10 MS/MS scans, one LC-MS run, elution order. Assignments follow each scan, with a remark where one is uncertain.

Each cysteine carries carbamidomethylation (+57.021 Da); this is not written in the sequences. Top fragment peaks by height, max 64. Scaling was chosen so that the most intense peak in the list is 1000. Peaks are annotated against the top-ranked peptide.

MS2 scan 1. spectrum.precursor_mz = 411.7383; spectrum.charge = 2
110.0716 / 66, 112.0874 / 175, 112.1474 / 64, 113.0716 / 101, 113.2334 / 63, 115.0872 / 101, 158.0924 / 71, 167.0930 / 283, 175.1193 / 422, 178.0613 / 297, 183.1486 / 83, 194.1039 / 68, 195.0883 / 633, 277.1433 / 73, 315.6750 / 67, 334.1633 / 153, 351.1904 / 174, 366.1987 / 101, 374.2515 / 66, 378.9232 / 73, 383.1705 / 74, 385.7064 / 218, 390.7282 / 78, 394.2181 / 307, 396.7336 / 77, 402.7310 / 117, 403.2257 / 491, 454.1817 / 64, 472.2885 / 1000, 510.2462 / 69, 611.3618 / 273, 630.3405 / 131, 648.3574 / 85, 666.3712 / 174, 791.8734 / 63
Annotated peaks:
m/z 175.1193: y1 +R
m/z 472.2885: y4 +PLS
m/z 195.0883: b2 +GH
m/z 351.1904: b3 +R
m/z 648.3574: b6 +PLS
m/z 158.0924: y1-NH3
m/z 611.3618: y5-NH3
m/z 334.1633: b3-NH3
m/z 315.6750: b6-H2O^2
m/z 167.0930: a2
m/z 402.7310: precursor-H2O^2
m/z 403.2257: precursor-NH3^2
m/z 110.0716: immonium H
m/z 112.0874: immonium R-NH3
Rank 1: GHRPLSR
ID confidence: 0.70

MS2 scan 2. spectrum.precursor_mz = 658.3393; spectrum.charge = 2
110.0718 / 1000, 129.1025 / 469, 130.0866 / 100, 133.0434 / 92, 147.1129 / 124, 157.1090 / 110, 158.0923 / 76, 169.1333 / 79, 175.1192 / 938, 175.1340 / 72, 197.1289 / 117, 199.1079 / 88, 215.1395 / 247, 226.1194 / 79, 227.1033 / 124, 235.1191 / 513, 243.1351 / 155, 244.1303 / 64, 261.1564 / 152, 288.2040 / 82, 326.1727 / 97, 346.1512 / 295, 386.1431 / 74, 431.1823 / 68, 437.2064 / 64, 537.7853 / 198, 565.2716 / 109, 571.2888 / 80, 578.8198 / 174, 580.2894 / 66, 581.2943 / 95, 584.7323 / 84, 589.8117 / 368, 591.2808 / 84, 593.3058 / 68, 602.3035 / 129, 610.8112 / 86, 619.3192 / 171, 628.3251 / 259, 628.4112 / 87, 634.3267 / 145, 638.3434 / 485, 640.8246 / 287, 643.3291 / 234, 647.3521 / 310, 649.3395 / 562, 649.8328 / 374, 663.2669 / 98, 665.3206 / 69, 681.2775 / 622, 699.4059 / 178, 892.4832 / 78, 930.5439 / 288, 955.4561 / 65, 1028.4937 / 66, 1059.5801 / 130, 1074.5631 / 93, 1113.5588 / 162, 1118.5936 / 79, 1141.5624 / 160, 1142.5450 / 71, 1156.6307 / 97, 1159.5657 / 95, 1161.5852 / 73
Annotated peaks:
m/z 175.1192: y1 +R
m/z 288.2040: y2 +L
m/z 628.4112: y5 +QVI
m/z 930.5439: y8 +SSQ
m/z 589.8117: y10^2 +PE[+21.9819]
m/z 235.1191: b2 +HP
m/z 386.1431: b3 +E[+21.9819]
m/z 1028.4937: b9
m/z 1141.5624: b10 +L
m/z 571.2888: b10^2
m/z 157.1090: y1-H2O
m/z 158.0923: y1-NH3
m/z 1161.5852: y10-NH3
m/z 581.2943: y10-NH3^2
m/z 649.3395: precursor-H2O^2
m/z 649.8328: precursor-NH3^2
m/z 110.0718: immonium H
Rank 1: HPESSQQVILR plus a sodium ion in place of a proton (+21.982 Da), site not determined
ID confidence: 0.90

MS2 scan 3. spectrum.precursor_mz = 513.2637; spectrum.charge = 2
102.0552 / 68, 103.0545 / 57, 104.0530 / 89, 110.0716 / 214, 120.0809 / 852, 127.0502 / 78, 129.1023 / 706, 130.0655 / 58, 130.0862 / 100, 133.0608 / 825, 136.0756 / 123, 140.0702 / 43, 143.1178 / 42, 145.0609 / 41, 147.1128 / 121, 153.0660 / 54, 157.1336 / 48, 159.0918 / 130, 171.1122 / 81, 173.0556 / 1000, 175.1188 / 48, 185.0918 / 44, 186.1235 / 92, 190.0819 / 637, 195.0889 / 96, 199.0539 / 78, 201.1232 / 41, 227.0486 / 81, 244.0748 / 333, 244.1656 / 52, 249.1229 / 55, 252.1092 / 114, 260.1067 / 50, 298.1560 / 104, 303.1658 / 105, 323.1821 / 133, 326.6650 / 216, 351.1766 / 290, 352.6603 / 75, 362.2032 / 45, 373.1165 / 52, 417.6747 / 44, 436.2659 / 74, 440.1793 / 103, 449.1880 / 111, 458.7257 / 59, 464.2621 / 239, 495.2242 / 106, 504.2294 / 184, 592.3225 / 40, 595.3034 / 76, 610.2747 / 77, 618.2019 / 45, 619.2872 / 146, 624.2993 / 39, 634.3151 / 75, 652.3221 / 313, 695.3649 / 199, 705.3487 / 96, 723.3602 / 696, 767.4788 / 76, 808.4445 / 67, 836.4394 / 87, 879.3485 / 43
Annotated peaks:
m/z 133.0608: y1 +N
m/z 190.0819: y2 +G
m/z 303.1658: y3 +I
m/z 195.0889: b2 +HG
m/z 252.1092: b3 +G
m/z 351.1766: b4 +V
m/z 464.2621: b5 +I
m/z 595.3034: b6 +M
m/z 298.1560: b6^2
m/z 652.3221: b7 +G
m/z 326.6650: b7^2
m/z 723.3602: b8 +A
m/z 836.4394: b9 +I
m/z 173.0556: y2-NH3
m/z 634.3151: b7-H2O
m/z 705.3487: b8-H2O
m/z 323.1821: a4
m/z 436.2659: a5
m/z 695.3649: a8
m/z 808.4445: a9
m/z 143.1178: internal-IG-CO
m/z 171.1122: internal-IG
m/z 260.1067: internal-MGA
m/z 104.0530: immonium M
m/z 110.0716: immonium H
Rank 1: HGGVIMGAIGN
ID confidence: 0.99
Modified residues: none | Termini: one end was not made by the enzyme

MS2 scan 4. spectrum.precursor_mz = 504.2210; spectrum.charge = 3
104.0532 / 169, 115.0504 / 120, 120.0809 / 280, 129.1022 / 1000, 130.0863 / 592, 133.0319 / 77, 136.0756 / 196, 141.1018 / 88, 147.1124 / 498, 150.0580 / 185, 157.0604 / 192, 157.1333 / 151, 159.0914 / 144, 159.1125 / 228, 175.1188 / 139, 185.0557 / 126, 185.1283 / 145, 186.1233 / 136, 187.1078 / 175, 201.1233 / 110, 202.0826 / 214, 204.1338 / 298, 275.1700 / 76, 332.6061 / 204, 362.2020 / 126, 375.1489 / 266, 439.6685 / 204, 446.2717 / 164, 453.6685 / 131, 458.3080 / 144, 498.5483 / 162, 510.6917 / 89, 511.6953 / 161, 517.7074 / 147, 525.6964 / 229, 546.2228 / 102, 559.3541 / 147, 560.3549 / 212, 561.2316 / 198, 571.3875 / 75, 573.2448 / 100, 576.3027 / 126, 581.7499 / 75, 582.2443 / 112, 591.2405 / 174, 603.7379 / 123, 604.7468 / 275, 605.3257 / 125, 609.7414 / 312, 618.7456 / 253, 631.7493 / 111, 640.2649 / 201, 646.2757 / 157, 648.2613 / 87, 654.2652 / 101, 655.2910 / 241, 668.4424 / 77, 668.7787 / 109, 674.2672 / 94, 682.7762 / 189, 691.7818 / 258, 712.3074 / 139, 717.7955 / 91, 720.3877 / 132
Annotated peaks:
m/z 147.1124: y1 +K
m/z 204.1338: y2 +G
m/z 275.1700: y3 +A
m/z 362.2020: y4 +S
m/z 605.3257: y7 +GSV
m/z 581.7499: y11^2
m/z 655.2910: y12^2 +F
m/z 712.3074: y13^2 +N
m/z 202.0826: b2 +SN
m/z 129.1022: y1-H2O
m/z 130.0863: y1-NH3
m/z 186.1233: y2-H2O
m/z 187.1078: y2-NH3
m/z 573.2448: y11-NH3^2
m/z 646.2757: y12-H2O^2
m/z 185.0557: b2-NH3
m/z 498.5483: precursor-NH3^3
m/z 120.0809: immonium F
m/z 136.0756: immonium Y
Rank 1: SNFYNLEGSVSAGK with a calcium ion in place of two protons (+37.947 Da) (unlocalised)
ID confidence: 0.90

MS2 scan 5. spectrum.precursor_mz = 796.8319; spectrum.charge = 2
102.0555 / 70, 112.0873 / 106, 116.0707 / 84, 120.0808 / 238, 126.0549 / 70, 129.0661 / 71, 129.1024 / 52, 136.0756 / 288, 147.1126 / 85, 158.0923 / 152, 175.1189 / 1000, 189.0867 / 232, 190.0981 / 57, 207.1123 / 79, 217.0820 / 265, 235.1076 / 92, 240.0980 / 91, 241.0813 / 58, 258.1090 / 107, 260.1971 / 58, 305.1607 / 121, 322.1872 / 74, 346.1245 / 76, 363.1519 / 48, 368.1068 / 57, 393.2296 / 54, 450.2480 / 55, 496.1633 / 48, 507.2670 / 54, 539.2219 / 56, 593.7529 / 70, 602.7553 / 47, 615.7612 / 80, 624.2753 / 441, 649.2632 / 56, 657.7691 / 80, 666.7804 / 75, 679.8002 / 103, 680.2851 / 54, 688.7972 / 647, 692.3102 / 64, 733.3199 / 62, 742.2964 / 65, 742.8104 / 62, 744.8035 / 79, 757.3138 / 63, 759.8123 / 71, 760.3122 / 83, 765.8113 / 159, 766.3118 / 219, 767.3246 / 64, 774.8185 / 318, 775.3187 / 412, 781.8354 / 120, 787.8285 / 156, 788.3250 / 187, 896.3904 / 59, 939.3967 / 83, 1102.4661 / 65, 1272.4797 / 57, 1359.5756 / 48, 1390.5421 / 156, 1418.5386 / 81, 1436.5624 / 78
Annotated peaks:
m/z 175.1189: y1 +R
m/z 322.1872: y2 +F
m/z 450.2480: y4 +GA
m/z 688.7972: y11^2
m/z 217.0820: b2 +SE
m/z 368.1068: b3 +E[+21.9819]
m/z 496.1633: b4 +Q
m/z 1418.5386: b12
m/z 158.0923: y1-NH3
m/z 305.1607: y2-NH3
m/z 680.2851: y11-NH3^2
m/z 744.8035: y12-NH3^2
m/z 189.0867: a2
m/z 787.8285: precursor-H2O^2
m/z 788.3250: precursor-NH3^2
m/z 129.0661: internal-GA
m/z 102.0555: immonium E
m/z 112.0873: immonium R-NH3
m/z 120.0808: immonium F
m/z 136.0756: immonium Y
Rank 1: SEEQYYGYTGAFR with a sodium ion in place of a proton (+21.982 Da) (unlocalised)
ID confidence: 0.90

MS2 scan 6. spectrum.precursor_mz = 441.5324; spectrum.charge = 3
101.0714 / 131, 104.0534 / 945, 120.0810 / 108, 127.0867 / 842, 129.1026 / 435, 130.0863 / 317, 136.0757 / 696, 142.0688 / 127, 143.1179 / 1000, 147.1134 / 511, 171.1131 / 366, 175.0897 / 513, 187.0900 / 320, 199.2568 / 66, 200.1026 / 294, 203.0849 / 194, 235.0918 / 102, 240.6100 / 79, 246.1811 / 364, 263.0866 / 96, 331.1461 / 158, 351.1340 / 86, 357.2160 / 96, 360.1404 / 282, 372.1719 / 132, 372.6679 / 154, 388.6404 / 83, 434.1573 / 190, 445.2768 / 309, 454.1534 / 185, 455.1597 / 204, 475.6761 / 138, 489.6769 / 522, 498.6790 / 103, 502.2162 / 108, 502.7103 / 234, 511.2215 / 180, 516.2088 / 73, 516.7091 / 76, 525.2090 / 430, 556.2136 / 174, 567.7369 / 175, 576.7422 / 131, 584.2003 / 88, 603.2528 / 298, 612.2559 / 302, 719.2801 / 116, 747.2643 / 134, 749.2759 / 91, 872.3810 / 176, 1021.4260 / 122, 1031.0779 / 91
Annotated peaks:
m/z 147.1134: y1 +K
m/z 246.1811: y2 +V
m/z 445.2768: y4 +AQ
m/z 1021.4260: y8
m/z 511.2215: y8^2
m/z 576.7422: y9^2 +M
m/z 612.2559: y10^2 +A
m/z 171.1131: b2 +VA
m/z 129.1026: y1-H2O
m/z 130.0863: y1-NH3
m/z 357.2160: y3-NH3
m/z 872.3810: y7-H2O
m/z 502.2162: y8-H2O^2
m/z 502.7103: y8-NH3^2
m/z 567.7369: y9-H2O^2
m/z 603.2528: y10-H2O^2
m/z 143.1179: a2
m/z 175.0897: internal-AM-CO
m/z 200.1026: internal-AQ
m/z 203.0849: internal-AM
m/z 235.0918: internal-MM-CO
m/z 263.0866: internal-MM
m/z 101.0714: immonium Q
m/z 104.0534: immonium M
m/z 136.0757: immonium Y
Rank 1: VAMMEYMAQVK, carrying a sodium ion in place of a proton (+21.982 Da) at an undetermined site
ID confidence: 0.90

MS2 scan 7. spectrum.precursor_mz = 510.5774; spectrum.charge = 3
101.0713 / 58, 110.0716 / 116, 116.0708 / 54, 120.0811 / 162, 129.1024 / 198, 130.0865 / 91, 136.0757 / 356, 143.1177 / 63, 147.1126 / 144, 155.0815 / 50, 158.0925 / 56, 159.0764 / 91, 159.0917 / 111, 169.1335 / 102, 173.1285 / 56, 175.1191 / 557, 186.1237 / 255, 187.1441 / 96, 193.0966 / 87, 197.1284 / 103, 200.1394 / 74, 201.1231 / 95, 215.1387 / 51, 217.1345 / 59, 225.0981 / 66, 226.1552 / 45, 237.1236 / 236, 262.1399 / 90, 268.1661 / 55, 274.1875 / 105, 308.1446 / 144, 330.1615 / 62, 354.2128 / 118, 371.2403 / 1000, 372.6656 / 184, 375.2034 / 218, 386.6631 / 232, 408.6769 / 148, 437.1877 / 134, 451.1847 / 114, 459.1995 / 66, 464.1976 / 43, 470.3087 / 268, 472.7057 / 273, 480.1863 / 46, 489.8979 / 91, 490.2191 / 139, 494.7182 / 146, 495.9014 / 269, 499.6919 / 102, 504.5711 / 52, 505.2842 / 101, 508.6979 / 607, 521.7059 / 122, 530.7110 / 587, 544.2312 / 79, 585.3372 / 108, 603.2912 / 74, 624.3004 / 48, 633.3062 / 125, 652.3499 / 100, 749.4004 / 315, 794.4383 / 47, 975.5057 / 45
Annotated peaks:
m/z 175.1191: y1 +R
m/z 274.1875: y2 +V
m/z 371.2403: y3 +P
m/z 186.1237: y3^2
m/z 470.3087: y4 +V
m/z 585.3372: y5 +D
m/z 633.3062: y11^2
m/z 158.0925: y1-NH3
m/z 354.2128: y3-NH3
m/z 624.3004: y11-H2O^2
m/z 237.1236: a2
m/z 504.5711: precursor-H2O^3
m/z 136.0757: immonium Y
Rank 1: TYSLAIEEDVPVR with a calcium ion in place of two protons (+37.947 Da); the site is not settled
ID confidence: 0.90

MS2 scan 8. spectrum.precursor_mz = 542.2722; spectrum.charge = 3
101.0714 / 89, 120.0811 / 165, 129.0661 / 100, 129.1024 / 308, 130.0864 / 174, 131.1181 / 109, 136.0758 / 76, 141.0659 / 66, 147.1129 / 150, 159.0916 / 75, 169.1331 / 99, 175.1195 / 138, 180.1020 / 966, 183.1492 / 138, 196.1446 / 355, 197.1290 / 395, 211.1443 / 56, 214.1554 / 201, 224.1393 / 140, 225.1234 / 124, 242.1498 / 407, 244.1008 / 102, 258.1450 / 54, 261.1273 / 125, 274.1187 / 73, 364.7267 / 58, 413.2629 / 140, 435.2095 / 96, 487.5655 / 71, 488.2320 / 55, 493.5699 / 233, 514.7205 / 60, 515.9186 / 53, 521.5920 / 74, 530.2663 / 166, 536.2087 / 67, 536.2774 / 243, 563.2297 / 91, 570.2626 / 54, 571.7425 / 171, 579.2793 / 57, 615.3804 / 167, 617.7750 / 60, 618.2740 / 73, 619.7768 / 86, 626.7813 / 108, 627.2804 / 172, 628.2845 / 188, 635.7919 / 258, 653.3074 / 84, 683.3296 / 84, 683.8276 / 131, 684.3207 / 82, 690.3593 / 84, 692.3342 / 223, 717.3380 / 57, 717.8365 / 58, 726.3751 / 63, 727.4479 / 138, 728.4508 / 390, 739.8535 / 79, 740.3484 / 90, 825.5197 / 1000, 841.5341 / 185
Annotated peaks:
m/z 147.1129: y1 +K
m/z 635.7919: y11^2
m/z 692.3342: y12^2 +I
m/z 242.1498: b2 +QL
m/z 129.1024: y1-H2O
m/z 130.0864: y1-NH3
m/z 258.1450: y2-NH3
m/z 570.2626: y10-NH3^2
m/z 626.7813: y11-H2O^2
m/z 627.2804: y11-NH3^2
m/z 683.3296: y12-H2O^2
m/z 683.8276: y12-NH3^2
m/z 740.3484: y13-NH3^2
m/z 224.1393: b2-H2O
m/z 225.1234: b2-NH3
m/z 101.0714: a1
m/z 214.1554: a2
m/z 536.2774: precursor-H2O^3
m/z 159.0916: immonium W
Rank 1: QLINSAETLWGVQK and a calcium ion in place of two protons (+37.947 Da), position not fixed by the fragments
ID confidence: 0.40

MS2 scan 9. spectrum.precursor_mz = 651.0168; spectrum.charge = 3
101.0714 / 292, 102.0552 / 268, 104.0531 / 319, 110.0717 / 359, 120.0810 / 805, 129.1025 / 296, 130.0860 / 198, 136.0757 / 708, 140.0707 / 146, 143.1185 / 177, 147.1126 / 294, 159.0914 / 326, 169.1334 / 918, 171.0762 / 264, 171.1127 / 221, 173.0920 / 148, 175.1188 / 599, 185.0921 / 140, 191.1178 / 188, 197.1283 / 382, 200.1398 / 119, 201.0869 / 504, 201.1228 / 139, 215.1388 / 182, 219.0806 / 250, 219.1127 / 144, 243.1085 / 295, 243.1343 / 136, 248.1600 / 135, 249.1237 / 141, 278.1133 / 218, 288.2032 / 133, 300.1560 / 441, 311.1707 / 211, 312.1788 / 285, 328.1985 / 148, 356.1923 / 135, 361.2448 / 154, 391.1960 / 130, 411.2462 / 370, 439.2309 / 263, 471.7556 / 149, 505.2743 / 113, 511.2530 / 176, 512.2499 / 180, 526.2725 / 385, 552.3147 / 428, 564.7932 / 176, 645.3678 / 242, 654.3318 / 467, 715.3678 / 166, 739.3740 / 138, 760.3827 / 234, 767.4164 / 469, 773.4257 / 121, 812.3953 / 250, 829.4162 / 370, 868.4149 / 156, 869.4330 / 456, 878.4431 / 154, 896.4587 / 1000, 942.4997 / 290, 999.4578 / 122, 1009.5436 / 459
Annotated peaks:
m/z 175.1188: y1 +R
m/z 312.1788: y2 +H
m/z 411.2462: y3 +V
m/z 526.2725: y4 +D
m/z 654.3318: y5 +Q
m/z 767.4164: y6 +L
m/z 896.4587: y7 +E
m/z 1009.5436: y8 +I
m/z 505.2743: y8^2
m/z 197.1283: b2 +PV
m/z 311.1707: b3 +N
m/z 439.2309: b4 +Q
m/z 552.3147: b5 +L
m/z 829.4162: b7 +YN
m/z 942.4997: b8 +I
m/z 878.4431: y7-H2O
m/z 812.3953: b7-NH3
m/z 169.1334: a2
m/z 215.1388: internal-IE-CO
m/z 243.1085: internal-NQ
m/z 243.1343: internal-IE
m/z 278.1133: internal-YN
m/z 356.1923: internal-NQL
m/z 391.1960: internal-LYN
m/z 101.0714: immonium Q
m/z 102.0552: immonium E
m/z 110.0717: immonium H
m/z 136.0757: immonium Y
Rank 1: PVNQLYNIIELQDVHR
ID confidence: 0.99
Modified residues: none

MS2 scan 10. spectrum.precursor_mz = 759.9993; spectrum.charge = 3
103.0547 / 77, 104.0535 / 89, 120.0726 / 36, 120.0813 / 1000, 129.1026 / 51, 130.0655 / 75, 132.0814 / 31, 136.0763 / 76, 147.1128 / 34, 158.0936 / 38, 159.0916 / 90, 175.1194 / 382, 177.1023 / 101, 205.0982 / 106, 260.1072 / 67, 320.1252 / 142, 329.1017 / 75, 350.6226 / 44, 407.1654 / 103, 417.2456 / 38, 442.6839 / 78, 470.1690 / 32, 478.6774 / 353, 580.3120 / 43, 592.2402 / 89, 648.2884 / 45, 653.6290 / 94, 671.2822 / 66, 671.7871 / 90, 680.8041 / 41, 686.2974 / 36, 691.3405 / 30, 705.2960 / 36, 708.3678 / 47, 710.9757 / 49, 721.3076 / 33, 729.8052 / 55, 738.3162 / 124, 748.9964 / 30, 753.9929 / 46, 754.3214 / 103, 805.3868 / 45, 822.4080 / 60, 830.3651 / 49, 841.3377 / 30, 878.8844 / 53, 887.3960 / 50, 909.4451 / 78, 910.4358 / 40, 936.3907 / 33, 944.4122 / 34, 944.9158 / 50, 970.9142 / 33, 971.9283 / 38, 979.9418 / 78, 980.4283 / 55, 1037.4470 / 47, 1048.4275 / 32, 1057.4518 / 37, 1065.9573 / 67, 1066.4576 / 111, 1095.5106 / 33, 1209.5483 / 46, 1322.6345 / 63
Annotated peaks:
m/z 175.1194: y1 +R
m/z 417.2456: y3 +LE
m/z 580.3120: y4 +Y
m/z 708.3678: y5 +Q
m/z 822.4080: y6 +N
m/z 909.4451: y7 +S
m/z 1095.5106: y8 +W
m/z 1209.5483: y9 +N
m/z 1322.6345: y10 +L
m/z 738.3162: y11^2 +D[+37.9469]
m/z 830.3651: y13^2 +AI
m/z 887.3960: y14^2 +N
m/z 944.4122: y15^2 +N
m/z 979.9418: y16^2 +A
m/z 653.6290: y16^3
m/z 1037.4470: y17^2 +D
m/z 1065.9573: y18^2 +G
m/z 710.9757: y18^3
m/z 205.0982: b2 +FG
m/z 320.1252: b3 +D
m/z 158.0936: y1-NH3
m/z 691.3405: y5-NH3
m/z 805.3868: y6-NH3
m/z 729.8052: y11-NH3^2
m/z 878.8844: y14-NH3^2
m/z 970.9142: y16-H2O^2
m/z 1057.4518: y18-NH3^2
m/z 177.1023: a2
m/z 753.9929: precursor-H2O^3
m/z 754.3214: precursor-NH3^3
m/z 120.0813: immonium F
m/z 136.0763: immonium Y
m/z 159.0916: immonium W
m/z 944.9158: y15^2 13C
m/z 1066.4576: y18^2 13C
Rank 1: FGDANNAIDLNWSNQYLER with a calcium ion in place of two protons (+37.947 Da) (unlocalised)
ID confidence: 0.90

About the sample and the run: The biological source of the sample is Salmo salar. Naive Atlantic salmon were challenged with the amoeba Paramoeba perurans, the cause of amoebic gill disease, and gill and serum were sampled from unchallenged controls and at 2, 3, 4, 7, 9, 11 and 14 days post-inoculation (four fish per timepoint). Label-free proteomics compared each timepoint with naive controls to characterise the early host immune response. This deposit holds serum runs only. The sample: material: blood serum. Digestion was done with trypsin. The fragmentation method was HCD, and the measurements were made on Q Exactive.